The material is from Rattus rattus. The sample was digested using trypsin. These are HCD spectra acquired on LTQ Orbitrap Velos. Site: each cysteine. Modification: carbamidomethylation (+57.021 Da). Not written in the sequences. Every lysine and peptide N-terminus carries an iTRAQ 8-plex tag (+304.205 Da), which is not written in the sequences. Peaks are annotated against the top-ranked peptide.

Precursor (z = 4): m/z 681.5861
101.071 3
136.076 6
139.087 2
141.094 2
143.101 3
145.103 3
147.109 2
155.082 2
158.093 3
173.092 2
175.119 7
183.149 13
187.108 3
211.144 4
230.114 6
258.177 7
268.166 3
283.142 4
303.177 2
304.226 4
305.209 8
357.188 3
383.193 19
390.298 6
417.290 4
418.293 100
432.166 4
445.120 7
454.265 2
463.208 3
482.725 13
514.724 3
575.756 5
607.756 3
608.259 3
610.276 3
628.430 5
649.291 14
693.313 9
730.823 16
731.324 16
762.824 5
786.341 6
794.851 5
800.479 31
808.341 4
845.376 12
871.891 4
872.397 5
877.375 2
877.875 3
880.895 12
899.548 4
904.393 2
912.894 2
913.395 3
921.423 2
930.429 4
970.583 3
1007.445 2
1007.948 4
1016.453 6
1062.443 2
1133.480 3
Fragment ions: 101.071: imm(Q); 136.076: imm(Y); 155.082: internal AT-H2O; 158.093: y1-NH3; 173.092: internal AT; 175.119: y1; 183.149: internal PI-CO; 211.144: internal PI; 230.114: internal TQ; 268.166: internal PIG; 303.177: y3; 305.209: cleaved tag; 383.193: internal PIGD; 390.298: a1; 418.293: b1; 463.208: y4; 482.725: y8-CH4SO 2+; 514.724: y8 2+; 575.756: y10-CH4SO 2+; 607.756: y10 2+; 608.259: y10 2+ M+1; 610.276: y5; 628.430: b3; 693.313: y6-CH4SO; 730.823: y12-CH4SO 2+; 731.324: y12-CH4SO 2+ M+1; 762.824: y12 2+; 800.479: b5; 808.341: y7-CH4SO; 845.376: y14-CH4SO 2+; 877.375: y14 2+; 877.875: y14 2+ M+1; 880.895: y15-CH4SO 2+; 899.548: b6; 912.894: y15 2+; 913.395: y15 2+ M+1; 970.583: b7
Sequences that fit:
  LPIGDVATQYFADRDM[Oxidation]FCAGR, high, 99%
Calculated monoisotopic mass: 2722.3150 Da | Error: +0.1 ppm | Matched intensity: 75% | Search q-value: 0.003 | Stretches of unproven order: P2-I3, G4-D5, T8-Q9, Y10-F11, A12-D13, R14-M16, A19-G20